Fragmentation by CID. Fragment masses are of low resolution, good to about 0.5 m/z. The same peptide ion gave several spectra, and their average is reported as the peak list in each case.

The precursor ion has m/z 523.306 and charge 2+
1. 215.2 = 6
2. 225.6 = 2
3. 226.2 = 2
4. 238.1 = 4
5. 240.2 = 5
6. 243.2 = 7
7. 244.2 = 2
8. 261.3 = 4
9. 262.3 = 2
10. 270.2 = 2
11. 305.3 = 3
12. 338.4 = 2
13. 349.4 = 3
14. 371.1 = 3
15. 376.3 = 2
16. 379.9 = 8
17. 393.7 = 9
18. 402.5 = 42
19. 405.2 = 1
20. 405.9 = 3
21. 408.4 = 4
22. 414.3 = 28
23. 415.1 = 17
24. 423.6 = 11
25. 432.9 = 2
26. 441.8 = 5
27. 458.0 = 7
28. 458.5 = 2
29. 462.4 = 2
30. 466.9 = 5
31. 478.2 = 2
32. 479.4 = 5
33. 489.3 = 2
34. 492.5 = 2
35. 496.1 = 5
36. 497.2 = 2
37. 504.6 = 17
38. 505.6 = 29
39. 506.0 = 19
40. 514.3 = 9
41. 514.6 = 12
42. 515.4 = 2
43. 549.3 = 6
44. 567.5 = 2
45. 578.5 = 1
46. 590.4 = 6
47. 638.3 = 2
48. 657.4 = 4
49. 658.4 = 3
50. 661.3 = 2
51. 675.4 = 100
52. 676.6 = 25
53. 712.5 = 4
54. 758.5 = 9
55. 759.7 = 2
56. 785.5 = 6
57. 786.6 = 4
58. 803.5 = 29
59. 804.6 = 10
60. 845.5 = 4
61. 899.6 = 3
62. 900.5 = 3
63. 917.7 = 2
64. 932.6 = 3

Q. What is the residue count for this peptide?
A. 9 amino acid residues.

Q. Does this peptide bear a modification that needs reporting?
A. No modification to report.

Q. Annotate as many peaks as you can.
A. 215.2 a2, 240.2 y4 2+, 261.3 y2, 402.5 y7 2+, 408.4 y3, 466.9 y8 2+, 479.4 y4, 514.6 p-H2O 2+, 549.3 b5-H2O, 567.5 b5, 657.4 y6-H2O, 675.4 y6, 676.6 y6 13C, 785.5 b7, 803.5 y7, 804.6 y7 13C, 899.6 b8, 932.6 y8

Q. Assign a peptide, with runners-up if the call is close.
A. IEKPVAFNK [99%]

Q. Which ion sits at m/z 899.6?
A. m/z 899.6 is labelled b8, which refers to the first 8 residues (IEKPVAFN), charge 1+.